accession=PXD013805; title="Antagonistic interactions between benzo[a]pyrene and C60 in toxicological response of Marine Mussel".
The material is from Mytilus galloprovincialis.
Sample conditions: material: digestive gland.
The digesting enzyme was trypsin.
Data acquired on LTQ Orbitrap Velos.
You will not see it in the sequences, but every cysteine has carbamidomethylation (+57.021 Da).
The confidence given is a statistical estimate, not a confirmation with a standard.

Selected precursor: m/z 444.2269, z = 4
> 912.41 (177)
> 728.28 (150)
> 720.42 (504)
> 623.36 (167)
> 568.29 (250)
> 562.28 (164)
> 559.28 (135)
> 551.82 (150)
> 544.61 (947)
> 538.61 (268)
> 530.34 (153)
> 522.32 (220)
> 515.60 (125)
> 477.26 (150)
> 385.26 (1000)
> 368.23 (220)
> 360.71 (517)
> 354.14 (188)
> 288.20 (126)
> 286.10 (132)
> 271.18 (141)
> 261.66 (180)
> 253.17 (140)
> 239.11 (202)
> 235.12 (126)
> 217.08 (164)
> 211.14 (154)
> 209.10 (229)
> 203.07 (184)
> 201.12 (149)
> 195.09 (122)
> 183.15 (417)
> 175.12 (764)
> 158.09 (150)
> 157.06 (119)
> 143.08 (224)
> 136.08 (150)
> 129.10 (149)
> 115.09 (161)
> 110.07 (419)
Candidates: {"AASDTAHTDLAPTHPIR": 0.99}
Mods: none
Elemental formula: C75H120N24O26
Theoretical neutral mass: 1772.8806 Da
Intensity explained: 79%
Cleavages seen: 10 of 16
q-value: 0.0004
Protein: 14-3-3 protein epsilon (MGAL_10B038779, A0A8B6GKK5)
Residues: 308-324
Observed mass: 1772.878 Da
Peak labels: 110.07: immonium H, 115.09: a2, 143.08: b2, 158.09: y1-NH3, 175.12: y1, 183.15: int PI-CO, 203.07: int SD, 209.10: int AH, 211.14: int PI, 217.08: int DT, 235.12: int HP, 239.11: int HT, 261.66: y4++, 271.18: y2-NH3, 288.20: y2, 354.14: int HTD, 360.71: y6++, 368.23: y3-NH3, 385.26: y3, 477.26: y13+++, 515.60: y14+++, 522.32: y4, 544.61: y15+++, 568.29: y16+++, 623.36: y5, 720.42: y6